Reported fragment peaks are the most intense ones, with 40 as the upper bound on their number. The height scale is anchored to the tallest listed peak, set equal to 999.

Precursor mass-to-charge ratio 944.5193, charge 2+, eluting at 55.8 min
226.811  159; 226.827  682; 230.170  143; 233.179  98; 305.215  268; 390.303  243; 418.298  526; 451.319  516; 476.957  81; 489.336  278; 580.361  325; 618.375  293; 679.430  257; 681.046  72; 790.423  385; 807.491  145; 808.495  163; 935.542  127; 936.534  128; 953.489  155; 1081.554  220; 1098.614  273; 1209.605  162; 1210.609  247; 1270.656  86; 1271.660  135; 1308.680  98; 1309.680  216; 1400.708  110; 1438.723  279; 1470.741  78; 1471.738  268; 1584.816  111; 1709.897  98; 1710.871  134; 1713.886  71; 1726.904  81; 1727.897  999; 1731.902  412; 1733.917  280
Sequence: [TMTpro]-LAEGDYQQVEK[TMTpro]
P(correct): 0.99
Monoisotopic mass: 1887.0235 Da
Share of listed intensity explained: 47%
Bonds covered: 9 of 10
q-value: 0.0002
Precursor neutral mass: 1887.024 Da
Order not fixed by the main ion series: G4-D5
Annotation:
ion	m/z
whole tag	305.215
a1	390.303
b1	418.298
y1	451.319
b2	489.336
y2	580.361
b3	618.375
y3	679.430
b5	790.423
y4	807.491
y5	935.542
b6	953.489
b7	1081.554
y6	1098.614
b8	1209.605
y8	1270.656
b9	1308.680
y10	1470.741

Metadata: The protein sample was treated with trypsin for digestion. MS instrument: Orbitrap Fusion Lumos.